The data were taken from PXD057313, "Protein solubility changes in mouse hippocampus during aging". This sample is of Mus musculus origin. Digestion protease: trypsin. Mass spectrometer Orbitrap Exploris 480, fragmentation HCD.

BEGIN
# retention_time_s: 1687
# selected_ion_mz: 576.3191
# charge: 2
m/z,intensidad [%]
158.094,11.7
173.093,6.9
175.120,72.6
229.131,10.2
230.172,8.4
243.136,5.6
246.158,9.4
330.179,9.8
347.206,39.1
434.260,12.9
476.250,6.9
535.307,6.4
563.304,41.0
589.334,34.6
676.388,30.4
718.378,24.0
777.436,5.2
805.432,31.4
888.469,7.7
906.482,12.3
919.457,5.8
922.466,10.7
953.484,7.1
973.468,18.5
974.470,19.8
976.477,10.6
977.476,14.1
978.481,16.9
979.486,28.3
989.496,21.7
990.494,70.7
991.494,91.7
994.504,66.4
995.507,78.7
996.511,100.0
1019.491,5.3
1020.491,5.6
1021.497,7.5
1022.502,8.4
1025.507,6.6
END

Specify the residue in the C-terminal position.
Arginine, written R.

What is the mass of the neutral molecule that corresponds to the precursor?
1150.624 Da, which is the difference m/z − 1.00728 multiplied by 2.

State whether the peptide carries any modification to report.
Yes, specifically a TMTpro tag on the N-terminus.

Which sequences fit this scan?
[+304.2071]-EEIETAR
Assignment confidence: 0.99

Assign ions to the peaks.
175.12: y1 | 246.16: y2 | 347.21: y3 | 476.25: y4 | 589.33: y5 | 718.38: y6 | 434.26: b1 | 563.30: b2 | 676.39: b3 | 805.43: b4 | 906.48: b5 | 158.09: y1-17 | 229.13: y2-17 | 330.18: y3-17 | 888.47: b5-18 | 535.31: a2 | 777.44: a4

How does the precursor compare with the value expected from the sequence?
Error +7.1 ppm vs. calculated m/z 576.3150.